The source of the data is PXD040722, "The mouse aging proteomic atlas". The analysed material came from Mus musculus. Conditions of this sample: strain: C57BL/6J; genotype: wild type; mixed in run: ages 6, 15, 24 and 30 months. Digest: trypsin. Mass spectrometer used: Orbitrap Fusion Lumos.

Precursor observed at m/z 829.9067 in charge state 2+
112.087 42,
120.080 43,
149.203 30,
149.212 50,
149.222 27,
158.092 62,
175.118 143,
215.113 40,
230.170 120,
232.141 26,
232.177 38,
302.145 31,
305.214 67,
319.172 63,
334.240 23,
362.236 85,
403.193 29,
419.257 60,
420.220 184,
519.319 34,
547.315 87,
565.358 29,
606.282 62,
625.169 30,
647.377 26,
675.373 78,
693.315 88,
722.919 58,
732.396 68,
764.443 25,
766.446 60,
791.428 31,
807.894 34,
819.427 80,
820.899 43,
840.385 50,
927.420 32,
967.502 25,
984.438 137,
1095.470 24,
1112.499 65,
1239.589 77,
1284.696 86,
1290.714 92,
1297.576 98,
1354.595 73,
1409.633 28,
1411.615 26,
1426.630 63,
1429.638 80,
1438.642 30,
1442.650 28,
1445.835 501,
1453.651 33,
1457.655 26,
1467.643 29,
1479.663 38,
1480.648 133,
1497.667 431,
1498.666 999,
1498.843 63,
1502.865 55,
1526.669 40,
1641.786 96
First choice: [TMTpro]-GGQQGSFSGQ[Deamidated]TSGR (98%)
Molecular formula: C61[13C]7H108N20[15N]2O26
Share of listed intensity explained: 36%
Protein's organism: Mus musculus
Neutral mass: 1657.799 Da
Order taken from the database: G9-Q10
Annotation:
112.087: immonium R-NH3
120.080: immonium F
158.092: y(1)-NH3
175.118: y(1)
215.113: y(2)-NH3
232.141: y(2)
302.145: y(3)-NH3
305.214: tag ion
319.172: y(3)
334.240: a(1)
362.236: b(1)
403.193: y(4)-NH3
419.257: b(2)
420.220: y(4)
519.319: a(3)
547.315: b(3)
606.282: y(6)
647.377: a(4)
675.373: b(4)
693.315: y(7)
732.396: b(5)
791.428: a(6)
819.427: b(6)
820.899: prec-H2O++
840.385: y(8)
927.420: y(9)
984.438: y(10)
1095.470: y(11)-NH3
1112.499: y(11)
1239.589: b(10)
1297.576: y(13)